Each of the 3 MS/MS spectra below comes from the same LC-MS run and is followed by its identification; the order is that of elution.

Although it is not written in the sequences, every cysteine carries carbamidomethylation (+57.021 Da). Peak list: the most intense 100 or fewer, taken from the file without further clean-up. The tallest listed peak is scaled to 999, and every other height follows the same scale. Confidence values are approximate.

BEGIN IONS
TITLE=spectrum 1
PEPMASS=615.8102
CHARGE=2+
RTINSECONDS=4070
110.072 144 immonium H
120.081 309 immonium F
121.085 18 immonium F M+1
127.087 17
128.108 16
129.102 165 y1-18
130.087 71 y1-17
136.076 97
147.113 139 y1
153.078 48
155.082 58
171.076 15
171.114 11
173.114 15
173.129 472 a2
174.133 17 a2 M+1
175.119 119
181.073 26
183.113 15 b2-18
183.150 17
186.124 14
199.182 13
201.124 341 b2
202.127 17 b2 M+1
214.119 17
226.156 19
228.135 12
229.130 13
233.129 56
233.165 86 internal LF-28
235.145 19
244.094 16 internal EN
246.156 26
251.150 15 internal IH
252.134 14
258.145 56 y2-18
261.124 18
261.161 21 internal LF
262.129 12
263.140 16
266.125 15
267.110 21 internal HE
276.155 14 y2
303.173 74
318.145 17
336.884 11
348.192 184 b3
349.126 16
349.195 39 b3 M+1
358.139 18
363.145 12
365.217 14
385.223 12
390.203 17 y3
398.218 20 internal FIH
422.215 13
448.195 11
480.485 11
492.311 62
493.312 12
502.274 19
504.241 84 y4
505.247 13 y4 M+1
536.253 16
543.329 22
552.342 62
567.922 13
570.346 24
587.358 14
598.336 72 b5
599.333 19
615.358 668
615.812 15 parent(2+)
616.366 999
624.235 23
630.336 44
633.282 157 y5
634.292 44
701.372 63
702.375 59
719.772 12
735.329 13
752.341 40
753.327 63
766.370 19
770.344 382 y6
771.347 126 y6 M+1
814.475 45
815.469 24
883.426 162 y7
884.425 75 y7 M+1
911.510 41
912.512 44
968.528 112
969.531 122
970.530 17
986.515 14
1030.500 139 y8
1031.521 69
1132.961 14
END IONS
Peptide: SLFIHENNEK
Reliability: confident, 99%

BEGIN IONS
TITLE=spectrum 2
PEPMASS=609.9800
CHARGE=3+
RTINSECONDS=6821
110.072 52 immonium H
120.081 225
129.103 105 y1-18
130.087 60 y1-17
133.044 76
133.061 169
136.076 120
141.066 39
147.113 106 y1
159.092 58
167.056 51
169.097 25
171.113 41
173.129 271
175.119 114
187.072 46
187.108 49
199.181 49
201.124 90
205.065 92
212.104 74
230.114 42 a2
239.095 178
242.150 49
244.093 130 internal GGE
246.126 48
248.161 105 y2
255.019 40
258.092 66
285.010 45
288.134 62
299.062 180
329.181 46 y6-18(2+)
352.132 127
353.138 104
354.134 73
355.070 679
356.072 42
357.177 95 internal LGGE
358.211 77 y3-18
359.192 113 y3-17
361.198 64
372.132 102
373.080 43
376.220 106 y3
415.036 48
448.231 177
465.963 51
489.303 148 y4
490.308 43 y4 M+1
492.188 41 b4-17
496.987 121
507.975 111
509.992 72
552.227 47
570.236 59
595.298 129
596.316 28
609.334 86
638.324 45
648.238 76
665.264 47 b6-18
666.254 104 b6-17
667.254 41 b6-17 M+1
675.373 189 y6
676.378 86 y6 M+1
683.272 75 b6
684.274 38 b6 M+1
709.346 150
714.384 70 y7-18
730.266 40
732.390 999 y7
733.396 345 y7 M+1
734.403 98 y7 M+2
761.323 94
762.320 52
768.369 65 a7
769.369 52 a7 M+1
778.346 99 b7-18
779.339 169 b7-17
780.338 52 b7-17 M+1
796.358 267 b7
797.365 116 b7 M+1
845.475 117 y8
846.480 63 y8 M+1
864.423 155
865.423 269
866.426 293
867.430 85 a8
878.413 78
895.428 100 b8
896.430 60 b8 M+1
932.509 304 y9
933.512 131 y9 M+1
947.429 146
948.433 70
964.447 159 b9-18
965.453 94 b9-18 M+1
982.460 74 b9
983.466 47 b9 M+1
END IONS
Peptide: QENHSSLVSLGGEIQTK with an M+1 precursor
Reliability: probable, 90%

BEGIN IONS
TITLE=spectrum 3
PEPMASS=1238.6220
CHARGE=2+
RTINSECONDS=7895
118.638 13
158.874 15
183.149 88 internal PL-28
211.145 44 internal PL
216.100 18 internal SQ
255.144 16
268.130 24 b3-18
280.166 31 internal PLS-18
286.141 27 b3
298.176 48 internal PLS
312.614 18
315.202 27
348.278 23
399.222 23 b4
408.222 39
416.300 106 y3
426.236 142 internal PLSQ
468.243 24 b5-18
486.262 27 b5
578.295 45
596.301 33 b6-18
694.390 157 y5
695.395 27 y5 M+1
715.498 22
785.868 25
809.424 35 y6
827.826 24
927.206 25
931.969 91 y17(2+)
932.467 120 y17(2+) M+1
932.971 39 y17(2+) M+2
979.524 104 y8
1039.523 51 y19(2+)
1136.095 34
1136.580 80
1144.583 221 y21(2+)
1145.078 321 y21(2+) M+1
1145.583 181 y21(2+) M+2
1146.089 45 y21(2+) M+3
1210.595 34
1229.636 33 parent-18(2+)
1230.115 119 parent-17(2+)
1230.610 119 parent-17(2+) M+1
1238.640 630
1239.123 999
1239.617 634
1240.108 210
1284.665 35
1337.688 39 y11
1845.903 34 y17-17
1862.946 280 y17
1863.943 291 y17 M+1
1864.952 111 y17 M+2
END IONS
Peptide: STPLSQPSANGVQTEGLDYDRLK
Reliability: probable, 90%

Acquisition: The sample analysed here came from Homo sapiens. Sample conditions: strain: HEK293T; material: cells; method: Q Exactive, data-dependent MS/MS. Proteolysis: trypsin. Precursors were fragmented using HCD.